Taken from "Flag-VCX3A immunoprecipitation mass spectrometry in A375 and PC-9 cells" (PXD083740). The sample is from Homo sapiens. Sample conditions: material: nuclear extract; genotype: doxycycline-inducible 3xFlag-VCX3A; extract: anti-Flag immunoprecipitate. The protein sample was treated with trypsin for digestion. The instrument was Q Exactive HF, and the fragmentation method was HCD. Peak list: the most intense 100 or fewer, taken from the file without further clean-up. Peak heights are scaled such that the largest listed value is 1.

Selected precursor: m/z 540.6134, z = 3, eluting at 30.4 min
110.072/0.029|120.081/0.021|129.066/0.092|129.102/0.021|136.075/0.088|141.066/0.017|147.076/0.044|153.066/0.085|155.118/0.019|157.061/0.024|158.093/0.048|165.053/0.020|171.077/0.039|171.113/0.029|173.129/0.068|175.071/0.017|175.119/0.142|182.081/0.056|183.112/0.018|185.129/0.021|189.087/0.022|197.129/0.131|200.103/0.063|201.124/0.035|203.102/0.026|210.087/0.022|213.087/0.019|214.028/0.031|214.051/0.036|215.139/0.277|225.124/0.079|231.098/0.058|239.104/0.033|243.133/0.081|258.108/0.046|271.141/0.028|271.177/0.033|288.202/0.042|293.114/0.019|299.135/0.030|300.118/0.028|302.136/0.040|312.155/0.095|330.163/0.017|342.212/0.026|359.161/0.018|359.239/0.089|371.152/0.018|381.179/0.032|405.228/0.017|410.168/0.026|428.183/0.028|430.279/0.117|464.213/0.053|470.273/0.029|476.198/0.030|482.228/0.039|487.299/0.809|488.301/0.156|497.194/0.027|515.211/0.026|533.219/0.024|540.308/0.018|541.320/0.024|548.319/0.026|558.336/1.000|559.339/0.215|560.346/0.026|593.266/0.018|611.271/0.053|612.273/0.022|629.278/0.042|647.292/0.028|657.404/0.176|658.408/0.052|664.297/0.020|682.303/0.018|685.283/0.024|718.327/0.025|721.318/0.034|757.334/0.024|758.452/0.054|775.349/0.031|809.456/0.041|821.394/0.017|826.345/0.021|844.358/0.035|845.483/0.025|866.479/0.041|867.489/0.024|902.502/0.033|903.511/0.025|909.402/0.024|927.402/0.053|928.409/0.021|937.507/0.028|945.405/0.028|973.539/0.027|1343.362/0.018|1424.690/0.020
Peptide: ELSSTEAGSTVAGAALR
How sure: secure
Modifications: none | Intensity explained: 74% | Bonds covered: 13 of 16
Labelled peaks:
  129.066 AG internal
  147.076 SS-CO internal
  157.061 SS-H2O internal
  158.093 y1-NH3
  171.077 ST-H2O internal
  171.113 VA internal
  173.129 LS-CO internal
  175.071 SS internal
  175.119 y1
  183.112 LS-H2O internal
  185.129 AL internal
  189.087 ST internal
  200.103 AGA internal
  201.124 LS internal
  203.102 TE-CO internal
  213.087 TE-H2O internal
  215.139 a2
  225.124 b2-H2O
  231.098 TE internal
  243.133 b2
  258.108 EAG internal
  271.141 AGAA internal
  271.177 y2-NH3
  288.202 y2
  302.136 TEA internal
  312.155 b3-H2O
  330.163 b3
  342.212 y3-NH3
  359.239 y3
  430.279 y4
  470.273 y5-NH3
  487.299 y5
  488.301 y5 isotope
  558.336 y6
  559.339 y6 isotope
  560.346 y6 2nd isotope
  629.278 b6-H2O
  647.292 b6
  657.404 y7
  658.408 y7 isotope
  718.327 b7
  757.334 b8-H2O
  758.452 y8
  775.349 b8
  845.483 y9
  902.502 y10
  903.511 y10 isotope
  945.405 b10-H2O
  973.539 y11